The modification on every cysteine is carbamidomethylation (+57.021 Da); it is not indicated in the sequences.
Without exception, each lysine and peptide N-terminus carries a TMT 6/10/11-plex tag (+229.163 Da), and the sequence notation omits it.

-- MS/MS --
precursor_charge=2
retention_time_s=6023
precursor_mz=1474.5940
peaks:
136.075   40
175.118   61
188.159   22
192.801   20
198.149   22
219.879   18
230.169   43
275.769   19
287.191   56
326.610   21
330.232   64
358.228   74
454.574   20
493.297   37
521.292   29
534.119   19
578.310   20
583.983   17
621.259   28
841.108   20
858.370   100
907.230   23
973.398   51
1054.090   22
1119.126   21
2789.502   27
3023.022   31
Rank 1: GAYGGGYGGYDDYN(deam)GYN(deam)DGYGFGSDR 0.55; else GAYGGGYGGYDDYNGYN(deam)DGYGFGSDR picked at isotope +1 0.05
Either deamidation, or the instrument picked a heavier isotope.
Peak identities, taking the likeliest candidate: {"Y immonium": 136.075, "y1": 175.118, "whole tag": 230.169, "b1": 287.191, "a2": 330.232, "b2": 358.228, "a3": 493.297, "b3": 521.292, "b4": 578.310, "y6-NH3": 621.259, "y8": 858.370, "y9": 973.398}

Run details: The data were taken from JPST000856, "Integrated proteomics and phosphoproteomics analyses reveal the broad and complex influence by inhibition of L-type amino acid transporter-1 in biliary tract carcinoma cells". Source organism: Homo sapiens. The enzyme used for digestion was trypsin. Recorded on Q Exactive.